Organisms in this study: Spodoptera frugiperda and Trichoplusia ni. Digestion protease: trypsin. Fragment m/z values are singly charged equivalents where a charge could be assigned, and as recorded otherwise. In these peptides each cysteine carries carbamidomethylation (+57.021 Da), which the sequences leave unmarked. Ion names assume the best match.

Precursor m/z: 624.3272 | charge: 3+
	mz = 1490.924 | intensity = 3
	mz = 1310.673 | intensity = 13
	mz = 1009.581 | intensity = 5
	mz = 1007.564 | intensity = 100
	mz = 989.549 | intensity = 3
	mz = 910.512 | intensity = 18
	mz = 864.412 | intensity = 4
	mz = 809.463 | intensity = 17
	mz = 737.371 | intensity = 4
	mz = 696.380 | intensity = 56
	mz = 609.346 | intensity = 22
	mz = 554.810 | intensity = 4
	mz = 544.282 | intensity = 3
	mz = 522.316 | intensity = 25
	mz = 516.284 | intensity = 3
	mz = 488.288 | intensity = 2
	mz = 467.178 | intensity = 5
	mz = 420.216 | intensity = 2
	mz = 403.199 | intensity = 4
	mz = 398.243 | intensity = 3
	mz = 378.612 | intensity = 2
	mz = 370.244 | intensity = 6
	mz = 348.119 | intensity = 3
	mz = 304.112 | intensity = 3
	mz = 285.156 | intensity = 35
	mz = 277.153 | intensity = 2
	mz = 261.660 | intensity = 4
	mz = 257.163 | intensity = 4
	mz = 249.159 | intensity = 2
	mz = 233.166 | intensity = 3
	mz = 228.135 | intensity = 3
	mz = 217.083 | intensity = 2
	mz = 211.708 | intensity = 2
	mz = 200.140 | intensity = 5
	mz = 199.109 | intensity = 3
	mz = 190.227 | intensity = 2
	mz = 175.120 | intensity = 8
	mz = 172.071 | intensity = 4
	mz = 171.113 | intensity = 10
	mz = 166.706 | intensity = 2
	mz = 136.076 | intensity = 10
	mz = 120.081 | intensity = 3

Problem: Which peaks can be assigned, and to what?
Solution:
| m/z | ion |
|---|---|
| 175.120 | y1+ |
| 522.316 | y4+ |
| 261.660 | y4++ |
| 609.346 | y5+ |
| 696.380 | y6+ |
| 809.463 | y7+ |
| 910.512 | y8+ |
| 1007.564 | y9+ |
| 554.810 | y10++ |
| 1310.673 | y12+ |
| 737.371 | y13++ |
| 171.113 | b2+ |
| 285.156 | b3+ |
| 398.243 | b4+ |
| 864.412 | b8+ |
| 989.549 | y9-H2O+ |
| 544.282 | b5-NH3+ |
| 257.163 | a3+ |
| 370.244 | a4+ |
| 172.071 | int GN |
| 199.109 | int TP |
| 200.140 | int NL-CO |
| 217.083 | int DT |
| 228.135 | int NL |
| 249.159 | int LY-CO |
| 277.153 | int LY |
| 304.112 | int SDT |
| 467.178 | int YSDT |
| 136.076 | imm(Y) |

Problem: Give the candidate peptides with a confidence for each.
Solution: LGNLYSDTPTLSSPIHR
Reliability: confident, 99%
Could also be: none found